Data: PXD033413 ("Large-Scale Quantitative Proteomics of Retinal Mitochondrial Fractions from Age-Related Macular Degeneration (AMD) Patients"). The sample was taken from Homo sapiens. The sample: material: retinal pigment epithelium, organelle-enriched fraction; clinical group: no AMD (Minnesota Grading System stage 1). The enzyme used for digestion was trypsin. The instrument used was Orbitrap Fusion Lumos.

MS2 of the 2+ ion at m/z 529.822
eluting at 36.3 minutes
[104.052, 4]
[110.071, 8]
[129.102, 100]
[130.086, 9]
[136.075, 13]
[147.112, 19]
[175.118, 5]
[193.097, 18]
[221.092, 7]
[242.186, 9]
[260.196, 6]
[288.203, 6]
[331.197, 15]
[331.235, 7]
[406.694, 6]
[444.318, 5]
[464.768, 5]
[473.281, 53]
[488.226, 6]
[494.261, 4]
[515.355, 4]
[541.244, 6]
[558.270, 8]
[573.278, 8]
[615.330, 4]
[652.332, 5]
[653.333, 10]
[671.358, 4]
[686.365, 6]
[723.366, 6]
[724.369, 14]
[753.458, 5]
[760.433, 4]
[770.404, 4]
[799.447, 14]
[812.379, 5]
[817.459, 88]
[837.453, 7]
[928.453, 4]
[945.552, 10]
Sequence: IKGNMALAIK
P(correct): 99%
PTMs: none | Molecular formula: C47H87N13O12S | Calculated mass: 1057.6318 Da | Measured neutral mass: 1057.629 Da | Residues the ladder does not order: N4-M5
Matched peaks: 129.102 y1-H2O; 817.459 y8; 473.281 y9++; 147.112 y1; 799.447 b8; 945.552 y9; 242.186 b2; 130.086 y1-NH3; 331.235 y3; 260.196 y2; 464.768 y9-NH3++; 444.318 y4; 104.052 imm M; 760.433 y7; 515.355 y5; 615.330 b6
Further peaks fit a co-eluting peptide: GYLASAYPSK, charge 2, m/z 528.77; its peaks: 221.092 b2; 331.197 y3; 494.261 y4; 652.332 y6; 723.366 y7